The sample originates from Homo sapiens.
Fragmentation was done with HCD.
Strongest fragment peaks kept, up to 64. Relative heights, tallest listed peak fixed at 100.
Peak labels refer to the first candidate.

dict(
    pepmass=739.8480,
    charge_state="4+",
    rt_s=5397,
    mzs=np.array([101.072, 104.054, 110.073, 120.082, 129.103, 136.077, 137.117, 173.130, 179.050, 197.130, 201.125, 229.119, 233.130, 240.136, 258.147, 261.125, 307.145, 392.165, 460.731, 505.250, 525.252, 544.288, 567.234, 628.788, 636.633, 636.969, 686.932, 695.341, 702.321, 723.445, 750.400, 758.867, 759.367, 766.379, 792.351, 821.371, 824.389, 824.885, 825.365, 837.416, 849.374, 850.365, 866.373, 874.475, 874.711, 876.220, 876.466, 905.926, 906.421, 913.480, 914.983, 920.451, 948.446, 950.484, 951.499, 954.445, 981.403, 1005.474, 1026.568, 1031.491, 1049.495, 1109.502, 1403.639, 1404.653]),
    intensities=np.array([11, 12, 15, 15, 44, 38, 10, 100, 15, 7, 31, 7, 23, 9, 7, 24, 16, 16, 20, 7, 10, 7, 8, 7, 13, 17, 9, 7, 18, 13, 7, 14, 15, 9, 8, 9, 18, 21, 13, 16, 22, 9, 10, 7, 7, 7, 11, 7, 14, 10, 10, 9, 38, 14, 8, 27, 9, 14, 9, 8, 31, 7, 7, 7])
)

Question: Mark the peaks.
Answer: imm M (104.054), imm F (120.082), imm Y (136.077), y1 (179.050), a2 (201.125), b2 (229.119), PY-CO internal (233.130), EK-H2O internal (240.136), EK internal (258.147), PY internal (261.125), y2 (307.145), PYM internal (392.165), PYMI internal (505.250), b9²⁺ (525.252), y4 (567.234), y10²⁺ (628.788), y15³⁺ (636.633), y15³⁺ M+1 (636.969), y11²⁺ (702.321), y12²⁺ (758.867), y12²⁺ M+1 (759.367), b6 (792.351), y13²⁺ (824.389), y13²⁺ M+1 (824.885), b7 (849.374), y7 (866.373), y14²⁺ (905.926), y14²⁺ M+1 (906.421), a8 (920.451), b8 (948.446), y15²⁺ (954.445), y8 (981.403), b9-H2O (1031.491), b9 (1049.495), y9 (1109.502), y11 (1403.639), y11 M+1 (1404.653)

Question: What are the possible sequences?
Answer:
- LDYREDGVTPYMIFFKDGLEMEKC(+57.02): 99%